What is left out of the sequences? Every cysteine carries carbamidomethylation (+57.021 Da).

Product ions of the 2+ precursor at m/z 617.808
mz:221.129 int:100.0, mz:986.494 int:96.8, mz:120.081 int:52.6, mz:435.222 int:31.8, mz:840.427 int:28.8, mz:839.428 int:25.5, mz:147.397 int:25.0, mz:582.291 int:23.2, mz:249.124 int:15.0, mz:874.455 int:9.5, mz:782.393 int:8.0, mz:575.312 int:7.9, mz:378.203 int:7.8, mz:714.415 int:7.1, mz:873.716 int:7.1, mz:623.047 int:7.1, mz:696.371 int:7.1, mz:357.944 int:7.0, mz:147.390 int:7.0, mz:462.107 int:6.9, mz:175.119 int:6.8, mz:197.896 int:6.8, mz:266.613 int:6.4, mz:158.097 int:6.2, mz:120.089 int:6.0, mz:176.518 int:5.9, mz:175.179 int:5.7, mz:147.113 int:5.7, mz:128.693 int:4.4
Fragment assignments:
147.113	y(1)
378.203	y(4)
435.222	y(5)
582.291	y(6)
839.428	y(9)
986.494	y(10)
249.124	b(2)
221.129	a(2)
120.081	imm(F)
Candidates:
1. TFFGSLFGGSSK, high, 99%
Modifications: none | Backbone bonds with an ion: 6 of 11 | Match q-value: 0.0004 | Order not shown by the fragments: T1-F2, G4-L6, G9-S11

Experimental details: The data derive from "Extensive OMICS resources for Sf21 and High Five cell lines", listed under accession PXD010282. Species listed for the study: Spodoptera frugiperda and Trichoplusia ni. Recorded for this sample: strain: High Five; material: cells; extract: tryptic peptides, high pH reversed-phase prefractionated; method: MaxQuant Andromeda peak list, HCD FTMS. The digesting enzyme was trypsin. Note that fragments of known charge are reported as if singly charged.